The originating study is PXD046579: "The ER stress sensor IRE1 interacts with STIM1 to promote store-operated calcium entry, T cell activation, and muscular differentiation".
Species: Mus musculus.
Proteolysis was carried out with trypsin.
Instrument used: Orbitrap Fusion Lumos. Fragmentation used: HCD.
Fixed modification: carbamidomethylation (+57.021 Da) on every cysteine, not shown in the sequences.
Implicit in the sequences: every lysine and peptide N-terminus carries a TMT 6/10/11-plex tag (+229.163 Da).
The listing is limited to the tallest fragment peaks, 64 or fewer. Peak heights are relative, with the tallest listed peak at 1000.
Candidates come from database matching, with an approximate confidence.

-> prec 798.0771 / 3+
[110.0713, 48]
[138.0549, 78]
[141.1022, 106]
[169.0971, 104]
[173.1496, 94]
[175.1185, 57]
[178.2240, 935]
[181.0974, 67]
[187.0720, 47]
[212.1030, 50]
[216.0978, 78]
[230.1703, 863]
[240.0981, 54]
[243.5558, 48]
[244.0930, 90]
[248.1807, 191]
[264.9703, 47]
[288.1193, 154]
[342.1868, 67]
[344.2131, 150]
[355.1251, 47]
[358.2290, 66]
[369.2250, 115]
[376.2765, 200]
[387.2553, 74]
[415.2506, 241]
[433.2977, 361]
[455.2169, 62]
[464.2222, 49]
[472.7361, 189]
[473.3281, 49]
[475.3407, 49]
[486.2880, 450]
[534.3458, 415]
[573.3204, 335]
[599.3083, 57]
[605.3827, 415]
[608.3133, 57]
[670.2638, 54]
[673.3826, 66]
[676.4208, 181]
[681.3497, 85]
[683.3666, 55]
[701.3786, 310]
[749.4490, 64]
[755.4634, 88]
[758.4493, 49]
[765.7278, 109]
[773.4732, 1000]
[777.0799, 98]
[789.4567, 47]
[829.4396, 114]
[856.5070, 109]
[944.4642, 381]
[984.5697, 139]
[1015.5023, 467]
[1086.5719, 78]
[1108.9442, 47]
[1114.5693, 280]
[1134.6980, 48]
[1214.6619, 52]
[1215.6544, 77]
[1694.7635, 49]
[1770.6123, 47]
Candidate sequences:
  NAASQQDAVTEGAM(ox)PAATGK - 0.99
Mods: oxidation on M14
Chemical formula: C93[13C]8H168N26[15N]2O36S
Monoisotopic mass: 2391.2106 Da
Mass error: -0.5 ppm
Matched intensity: 70%
Cleavages seen: 15 of 19
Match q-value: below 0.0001
Source protein: Myb-binding protein 1A (Mybbp1a, Q7TPV4)
Location: 1195-1214
Neutral mass: 2391.209 Da
Stretches of unproven order: T10-M14
Assigned peaks: 773.4732 [y6], 230.1703 [intact tag], 1015.5023 [b8], 486.2880 [b3], 534.3458 [y3], 605.3827 [y4], 944.4642 [b7], 433.2977 [y2], 573.3204 [b4], 701.3786 [b5], 1114.5693 [b9], 415.2506 [b2], 376.2765 [y1], 676.4208 [y5], 288.1193 [int(TEG)], 344.2131 [b1], 984.5697 [y9-CH4SO], 829.4396 [b6], 856.5070 [y7-CH4SO], 141.1022 [int(PA-CO)], 169.0971 [int(PA)], 244.0930 [int(QD)], 755.4634 [y6-H2O], 1086.5719 [a9], 216.0978 [int(SQ)], 387.2553 [a2], 673.3826 [a5], 683.3666 [b5-H2O], 1214.6619 [y11-CH4SO], 187.0720 [int(DA)]